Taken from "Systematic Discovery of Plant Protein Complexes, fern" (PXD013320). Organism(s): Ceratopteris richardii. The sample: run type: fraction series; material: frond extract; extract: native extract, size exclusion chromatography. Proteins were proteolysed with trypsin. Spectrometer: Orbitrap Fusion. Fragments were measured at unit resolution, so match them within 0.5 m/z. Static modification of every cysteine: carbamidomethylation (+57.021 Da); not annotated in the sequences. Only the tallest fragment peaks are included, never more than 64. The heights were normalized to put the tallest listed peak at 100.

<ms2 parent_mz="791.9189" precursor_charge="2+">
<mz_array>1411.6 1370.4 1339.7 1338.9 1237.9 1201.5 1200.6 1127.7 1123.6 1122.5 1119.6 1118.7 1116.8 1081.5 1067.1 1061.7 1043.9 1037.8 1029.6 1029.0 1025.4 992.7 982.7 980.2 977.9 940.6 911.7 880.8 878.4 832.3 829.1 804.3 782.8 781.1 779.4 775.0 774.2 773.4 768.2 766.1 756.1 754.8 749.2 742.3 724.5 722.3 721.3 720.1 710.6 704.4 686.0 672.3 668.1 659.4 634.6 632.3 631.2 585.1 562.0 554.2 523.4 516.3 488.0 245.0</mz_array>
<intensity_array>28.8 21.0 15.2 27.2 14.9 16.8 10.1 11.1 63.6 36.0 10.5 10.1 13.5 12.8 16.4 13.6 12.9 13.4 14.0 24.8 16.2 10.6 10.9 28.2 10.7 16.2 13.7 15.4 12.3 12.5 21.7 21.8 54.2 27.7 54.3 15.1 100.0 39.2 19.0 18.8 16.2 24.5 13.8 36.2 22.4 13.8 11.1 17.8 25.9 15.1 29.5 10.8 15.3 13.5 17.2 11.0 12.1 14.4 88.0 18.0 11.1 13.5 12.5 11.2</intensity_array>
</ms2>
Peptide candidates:
1) IMTDPFVGSLTFVR	99%
Calculated mass: 1581.8225 Da
Precursor mass error: +0.5 ppm
Intensity explained: 24%
Bond coverage: 7 of 13
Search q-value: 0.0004
Measured neutral mass: 1581.823 Da
Order taken from the database: I1-M2, S9-R14
Ion assignments:
* 245.0 = b2
* 562.0 = y10^2+
* 704.4 = y6-18
* 722.3 = y6
* 779.4 = y7
* 782.8 = precursor-18^2+
* 804.3 = b7
* 878.4 = y8
* 1025.4 = y9
* 1122.5 = y10
* 1237.9 = y11